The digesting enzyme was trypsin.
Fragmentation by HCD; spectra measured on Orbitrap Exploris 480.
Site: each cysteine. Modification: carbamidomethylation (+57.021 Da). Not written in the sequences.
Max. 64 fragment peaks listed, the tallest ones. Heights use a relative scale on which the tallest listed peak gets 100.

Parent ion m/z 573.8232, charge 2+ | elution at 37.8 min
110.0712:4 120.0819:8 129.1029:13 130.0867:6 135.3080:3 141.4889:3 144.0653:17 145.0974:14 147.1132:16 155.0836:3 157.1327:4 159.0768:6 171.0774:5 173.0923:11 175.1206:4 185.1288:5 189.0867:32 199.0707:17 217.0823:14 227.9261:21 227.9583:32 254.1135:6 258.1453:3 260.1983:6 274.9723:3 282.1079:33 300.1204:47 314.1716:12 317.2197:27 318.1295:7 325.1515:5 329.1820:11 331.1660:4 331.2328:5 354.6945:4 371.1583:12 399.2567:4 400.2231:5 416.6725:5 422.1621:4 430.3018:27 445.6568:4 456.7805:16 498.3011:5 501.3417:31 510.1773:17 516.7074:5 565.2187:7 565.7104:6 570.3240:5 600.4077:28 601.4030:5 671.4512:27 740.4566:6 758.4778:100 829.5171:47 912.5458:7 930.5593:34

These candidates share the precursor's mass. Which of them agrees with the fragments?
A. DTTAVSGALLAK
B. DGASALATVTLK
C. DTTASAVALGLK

The answer is C. How many b and y ions does each candidate match? 7 for A, 2 for B and 12 for C.

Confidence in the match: 99%
Peak labels:
ion	m/z
y1-H2O	129.10
y1-NH3	130.09
int(TA-CO)	145.10
y1	147.11
int(TA-H2O)	155.08
int(AL-CO)	157.13
int(AS)	159.08
int(TA)	173.09
int(AL)	185.13
a2	189.09
b2-H2O	199.07
b2	217.08
int(SAV)	258.15
y2	260.20
b3-H2O	300.12
y3	317.22
b3	318.13
int(ASAV)	329.18
b4-H2O	371.16
y4	430.30
y10-H2O(2+)	456.78
y5	501.34
y6	600.41
y7	671.45
y8	758.48
y9	829.52
y10-H2O	912.55
y10	930.56